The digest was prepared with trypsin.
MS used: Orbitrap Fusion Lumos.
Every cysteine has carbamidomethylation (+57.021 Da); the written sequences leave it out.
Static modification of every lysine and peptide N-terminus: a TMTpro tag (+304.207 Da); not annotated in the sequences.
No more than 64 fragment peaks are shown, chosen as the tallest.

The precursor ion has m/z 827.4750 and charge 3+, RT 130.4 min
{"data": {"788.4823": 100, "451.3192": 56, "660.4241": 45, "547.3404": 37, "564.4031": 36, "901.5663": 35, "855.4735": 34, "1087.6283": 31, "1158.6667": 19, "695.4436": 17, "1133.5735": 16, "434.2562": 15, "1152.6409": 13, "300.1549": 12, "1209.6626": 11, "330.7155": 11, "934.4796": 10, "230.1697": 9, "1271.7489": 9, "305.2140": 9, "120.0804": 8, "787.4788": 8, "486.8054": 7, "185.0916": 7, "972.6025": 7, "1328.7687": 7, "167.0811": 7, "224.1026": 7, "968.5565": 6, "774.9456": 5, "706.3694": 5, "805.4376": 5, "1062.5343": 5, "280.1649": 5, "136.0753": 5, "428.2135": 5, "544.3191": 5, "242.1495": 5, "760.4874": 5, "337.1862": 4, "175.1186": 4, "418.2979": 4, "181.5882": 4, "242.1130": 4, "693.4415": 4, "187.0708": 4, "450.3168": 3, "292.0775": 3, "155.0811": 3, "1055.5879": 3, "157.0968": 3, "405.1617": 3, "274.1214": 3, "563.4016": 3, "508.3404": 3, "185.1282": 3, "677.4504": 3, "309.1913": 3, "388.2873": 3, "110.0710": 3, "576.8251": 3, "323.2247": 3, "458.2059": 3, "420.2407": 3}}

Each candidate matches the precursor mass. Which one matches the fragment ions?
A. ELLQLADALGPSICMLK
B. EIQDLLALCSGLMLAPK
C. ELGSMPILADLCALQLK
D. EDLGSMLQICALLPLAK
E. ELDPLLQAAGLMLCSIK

Candidate A.

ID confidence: very high
What each peak is: internal GP (155.0811), internal PS-CO (157.0968), internal PS-H2O (167.0811), internal PS (185.0916), internal LA (185.1282), internal AD (187.0708), internal GPS-H2O (224.1026), internal GPS (242.1130), internal LQ (242.1495), internal IC (274.1214), internal CM (292.0775), internal LAD (300.1549), whole tag (305.2140), internal ICM (405.1617), internal QLAD (428.2135), b1 (434.2562), y1 (451.3192), internal PSIC (458.2059), b2 (547.3404), y2 (564.4031), y7^2 (576.8251), b3 (660.4241), y3 (695.4436), a4 (760.4874), b4 (788.4823), y4 (855.4735), b5 (901.5663), y5 (968.5565), b6 (972.6025), y6 (1055.5879), b7 (1087.6283), y7 (1152.6409), b8 (1158.6667), y8 (1209.6626), b9 (1271.7489), b10 (1328.7687)